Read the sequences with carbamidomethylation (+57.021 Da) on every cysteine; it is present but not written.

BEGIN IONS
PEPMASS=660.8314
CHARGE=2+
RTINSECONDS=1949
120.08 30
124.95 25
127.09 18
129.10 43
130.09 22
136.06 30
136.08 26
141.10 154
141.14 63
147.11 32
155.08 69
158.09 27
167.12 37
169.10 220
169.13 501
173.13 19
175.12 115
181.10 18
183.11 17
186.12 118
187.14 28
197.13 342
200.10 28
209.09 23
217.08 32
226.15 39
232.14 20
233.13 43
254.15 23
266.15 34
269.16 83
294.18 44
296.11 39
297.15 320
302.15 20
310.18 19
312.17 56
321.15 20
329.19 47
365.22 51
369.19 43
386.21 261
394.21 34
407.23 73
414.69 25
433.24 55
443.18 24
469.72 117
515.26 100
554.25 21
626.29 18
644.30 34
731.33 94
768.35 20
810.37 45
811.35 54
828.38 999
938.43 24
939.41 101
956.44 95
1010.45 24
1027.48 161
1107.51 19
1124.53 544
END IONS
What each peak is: 175.12 y1+ +R, 232.14 y2+ +G, 329.19 y3+ +P, 386.21 y4+ +G, 515.26 y5+ +E, 644.30 y6+ +E, 731.33 y7+ +S, 828.38 y8+ +P, 414.69 y8++, 956.44 y9+ +Q, 1027.48 y10+ +A, 1124.53 y11+ +P, 197.13 b2+ +(+26.02)-VA, 294.18 b3+ +P, 365.22 b4+ +A, 158.09 y1-NH3+, 312.17 y3-NH3+, 369.19 y4-NH3+, 626.29 y6-H2O+, 810.37 y8-H2O+, 811.35 y8-NH3+, 938.43 y9-H2O+, 939.41 y9-NH3+, 469.72 y9-H2O++, 1010.45 y10-NH3+, 1107.51 y11-NH3+, 554.25 y11-NH3++, 169.13 a2+, 127.09 int(GP-CO), 141.10 int(AP-CO), 155.08 int(GP), 169.10 int(AP), 200.10 int(AQ), 217.08 int(SE), 297.15 int(PAQ), 394.21 int(PAQP), 443.18 int(PSEE)
Top hit: (+26.02)-VAPAQPSEEGPGR - 0.85
PTMs: an acetaldehyde adduct on the N-terminus
Precursor mass error: +1.0 ppm
Explained intensity: 83%
Source protein: Eukaryotic translation initiation factor 4B (EIF4B, P23588)
Location: 512-524
Order not shown by the fragments: V1-A2

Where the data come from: Source organism: Homo sapiens. The study characterises S656, a molecular glue degrader that drives CRL4-dependent degradation of cyclin K, found in a phenotypic screen of primary acute myeloid leukemia specimens. Whole-proteome mass spectrometry compared OCI-AML5 cells treated for 5 hours with 8 µM S656 or DMSO vehicle in biological triplicate. Sample conditions: strain: OCI-AML5; material: cells. Proteins were digested with trypsin. The instrument was Q Exactive HF, and the fragmentation method was HCD.